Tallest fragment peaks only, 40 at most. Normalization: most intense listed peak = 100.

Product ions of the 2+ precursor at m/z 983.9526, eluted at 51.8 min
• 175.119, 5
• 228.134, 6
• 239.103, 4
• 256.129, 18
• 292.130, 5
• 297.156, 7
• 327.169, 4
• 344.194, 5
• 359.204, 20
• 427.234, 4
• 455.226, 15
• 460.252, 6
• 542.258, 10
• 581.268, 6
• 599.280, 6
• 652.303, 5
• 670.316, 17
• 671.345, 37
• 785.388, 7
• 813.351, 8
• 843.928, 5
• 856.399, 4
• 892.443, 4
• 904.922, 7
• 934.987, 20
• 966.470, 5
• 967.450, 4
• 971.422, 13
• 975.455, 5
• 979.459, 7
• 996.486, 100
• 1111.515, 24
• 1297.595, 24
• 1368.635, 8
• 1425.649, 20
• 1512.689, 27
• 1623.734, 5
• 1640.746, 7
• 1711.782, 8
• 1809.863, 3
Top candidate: (+57.02)-TPAQSGAWDPNNPNTPSR, 80%
Marked peaks:
| m/z | ion |
|---|---|
| 175.119 | y1 |
| 228.134 | a2 |
| 256.129 | b2 |
| 297.156 | int. PAQ |
| 327.169 | b3 |
| 359.204 | y3 |
| 427.234 | a4 |
| 455.226 | b4 |
| 460.252 | y4 |
| 542.258 | b5 |
| 581.268 | b6-H2O |
| 599.280 | b6 |
| 652.303 | b7-H2O |
| 670.316 | b7 |
| 671.345 | y6 |
| 785.388 | y7 |
| 856.399 | b8 |
| 904.922 | y17++ |
| 971.422 | b9 |
| 979.459 | y9-NH3 |
| 996.486 | y9 |
| 1111.515 | y10 |
| 1297.595 | y11 |
| 1368.635 | y12 |
| 1425.649 | y13 |
| 1512.689 | y14 |
| 1640.746 | y15 |
| 1711.782 | y16 |

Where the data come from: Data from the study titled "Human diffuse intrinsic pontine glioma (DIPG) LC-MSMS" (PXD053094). Sampled organism(s): Homo sapiens. Conditions of this sample: material: anti-Flag immunoprecipitate from whole-cell lysate; extract: Flag affinity pull-down, SDS-PAGE gel bands. The proteins had been digested by trypsin. The instrument was Q Exactive HF, and the fragmentation method was HCD.